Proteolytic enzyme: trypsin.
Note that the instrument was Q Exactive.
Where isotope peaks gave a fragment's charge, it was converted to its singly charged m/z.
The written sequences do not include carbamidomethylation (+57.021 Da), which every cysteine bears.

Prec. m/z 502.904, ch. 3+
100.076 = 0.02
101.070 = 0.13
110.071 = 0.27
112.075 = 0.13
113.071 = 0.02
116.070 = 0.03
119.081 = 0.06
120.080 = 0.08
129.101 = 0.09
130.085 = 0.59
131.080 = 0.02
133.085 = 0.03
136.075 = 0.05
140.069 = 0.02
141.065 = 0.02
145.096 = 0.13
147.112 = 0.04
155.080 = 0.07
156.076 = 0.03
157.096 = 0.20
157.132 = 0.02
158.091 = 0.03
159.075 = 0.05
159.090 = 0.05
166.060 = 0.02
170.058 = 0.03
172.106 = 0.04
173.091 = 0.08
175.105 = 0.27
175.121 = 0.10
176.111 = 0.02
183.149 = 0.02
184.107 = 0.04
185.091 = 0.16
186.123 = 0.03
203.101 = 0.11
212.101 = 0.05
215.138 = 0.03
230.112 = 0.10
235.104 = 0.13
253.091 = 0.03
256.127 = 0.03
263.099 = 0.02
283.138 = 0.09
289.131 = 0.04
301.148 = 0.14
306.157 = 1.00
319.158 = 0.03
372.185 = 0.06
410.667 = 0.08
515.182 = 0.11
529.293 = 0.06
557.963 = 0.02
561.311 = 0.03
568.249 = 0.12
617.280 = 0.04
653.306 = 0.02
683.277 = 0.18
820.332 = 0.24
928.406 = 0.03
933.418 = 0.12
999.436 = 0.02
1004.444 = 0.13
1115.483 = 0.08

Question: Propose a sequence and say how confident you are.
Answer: TTATQALHDFDMR - 0.99

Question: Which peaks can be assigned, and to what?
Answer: 101.070 = immonium Q | 110.071 = immonium H | 120.080 = immonium F | 145.096 = int. TA-CO | 155.080 = int. TA-H2O | 158.091 = y1-NH3 | 173.091 = int. TA | 175.105 = a2 | 175.121 = y1 | 185.091 = b2-H2O | 203.101 = b2 | 212.101 = int. TQ-H2O | 230.112 = int. TQ | 235.104 = int. DF-CO | 253.091 = int. HD | 256.127 = b3-H2O | 263.099 = int. DF | 283.138 = int. ATQ-H2O | 289.131 = y2-NH3 | 301.148 = int. ATQ | 306.157 = y2 | 372.185 = int. ATQA | 410.667 = y6++ | 515.182 = int. HDFD | 568.249 = y4 | 617.280 = y10++ | 683.277 = y5 | 820.332 = y6 | 933.418 = y7 | 1004.444 = y8 | 1115.483 = y9-NH3

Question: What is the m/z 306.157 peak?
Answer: Identity of m/z 306.157: y2 - the last 2 residues (MR), charge 1+.

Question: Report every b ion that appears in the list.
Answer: b2.

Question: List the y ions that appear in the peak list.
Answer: y1, y2, y4, y5, y6, y7, y8 and y10.